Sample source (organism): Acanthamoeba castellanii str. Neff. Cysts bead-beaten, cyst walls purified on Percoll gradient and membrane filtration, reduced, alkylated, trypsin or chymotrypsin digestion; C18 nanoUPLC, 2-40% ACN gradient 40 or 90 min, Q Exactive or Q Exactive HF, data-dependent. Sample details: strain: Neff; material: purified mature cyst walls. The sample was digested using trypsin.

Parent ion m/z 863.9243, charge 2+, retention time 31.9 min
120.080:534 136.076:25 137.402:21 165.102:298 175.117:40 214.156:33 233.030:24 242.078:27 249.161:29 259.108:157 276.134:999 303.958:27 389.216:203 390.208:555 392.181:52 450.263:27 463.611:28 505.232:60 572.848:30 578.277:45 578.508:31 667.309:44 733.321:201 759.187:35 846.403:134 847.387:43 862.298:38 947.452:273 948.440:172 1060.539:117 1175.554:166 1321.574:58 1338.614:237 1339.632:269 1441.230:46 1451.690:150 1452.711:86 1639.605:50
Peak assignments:
b2 276.134
y4 390.208
Imm-F 120.080
y9 947.452
y12 1338.614
b3 389.216
y7 733.321
y11 1175.554
b2-NH3 259.108
y13 1451.690
y8 846.403
y10 1060.539
y5 505.232
int IYD 392.181
b5 667.309
y1 175.117
Imm-Y 136.076
Sequences that fit:
1. FQIYDITLNNN[Deamidated]GASR	very high
Molecular formula: C75H115N21O26
Theoretical neutral mass: 1725.8322 Da
Share of listed intensity explained: 74%
Bonds covered: 10 of 14